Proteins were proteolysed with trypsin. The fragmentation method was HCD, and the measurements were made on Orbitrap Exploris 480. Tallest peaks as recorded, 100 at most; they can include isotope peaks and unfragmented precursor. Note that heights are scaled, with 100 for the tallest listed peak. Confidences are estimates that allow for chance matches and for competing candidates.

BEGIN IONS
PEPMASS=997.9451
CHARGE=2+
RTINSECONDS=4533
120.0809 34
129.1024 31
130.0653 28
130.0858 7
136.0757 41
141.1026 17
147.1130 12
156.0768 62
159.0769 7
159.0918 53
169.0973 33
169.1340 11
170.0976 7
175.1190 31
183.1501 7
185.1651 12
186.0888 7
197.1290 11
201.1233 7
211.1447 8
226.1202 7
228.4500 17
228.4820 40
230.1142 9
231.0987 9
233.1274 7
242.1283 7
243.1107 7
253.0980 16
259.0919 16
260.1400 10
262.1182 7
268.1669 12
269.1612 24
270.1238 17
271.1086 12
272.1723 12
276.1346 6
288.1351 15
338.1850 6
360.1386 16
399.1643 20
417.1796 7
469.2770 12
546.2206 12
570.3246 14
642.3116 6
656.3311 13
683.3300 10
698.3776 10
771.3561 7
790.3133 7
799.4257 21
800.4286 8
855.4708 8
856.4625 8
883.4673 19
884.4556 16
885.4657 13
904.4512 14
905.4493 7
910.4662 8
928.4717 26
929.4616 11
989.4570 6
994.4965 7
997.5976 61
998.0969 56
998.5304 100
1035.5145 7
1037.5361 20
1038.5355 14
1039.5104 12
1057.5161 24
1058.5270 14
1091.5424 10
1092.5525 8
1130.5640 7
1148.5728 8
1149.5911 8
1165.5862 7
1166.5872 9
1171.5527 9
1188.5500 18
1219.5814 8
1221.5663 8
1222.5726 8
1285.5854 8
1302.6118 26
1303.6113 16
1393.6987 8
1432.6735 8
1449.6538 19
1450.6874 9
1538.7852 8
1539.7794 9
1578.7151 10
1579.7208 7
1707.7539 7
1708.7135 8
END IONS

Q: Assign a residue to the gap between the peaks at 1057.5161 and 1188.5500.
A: The residue mass of methionine (M) is 131.0405, which matches the gap of 131.0339.

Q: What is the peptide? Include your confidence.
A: WTEEFNMEETQTSLLH 99%

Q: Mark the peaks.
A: 156.0768: y(1), 269.1612: y(2), 469.2770: y(4), 570.3246: y(5), 698.3776: y(6), 799.4257: y(7), 928.4717: y(8), 1057.5161: y(9), 1188.5500: y(10), 1302.6118: y(11), 1449.6538: y(12), 1578.7151: y(13), 1707.7539: y(14), 288.1351: b(2), 417.1796: b(3), 546.2206: b(4), 910.4662: y(8)-H2O, 1039.5104: y(9)-H2O, 1285.5854: y(11)-NH3, 270.1238: b(2)-H2O, 399.1643: b(3)-H2O, 790.3133: b(6)-NH3, 1708.7135: b(14)-H2O, 260.1400: a(2), 360.1386: TEE internal, 120.0809: Imm-F, 159.0918: Imm-W, 800.4286: y(7) 13C, 1058.5270: y(9) 13C, 1303.6113: y(11) 13C, 1579.7208: y(13) 13C

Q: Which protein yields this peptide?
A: DNA mismatch repair protein Msh3 (MSH3, P20585), residues 1122 to 1137.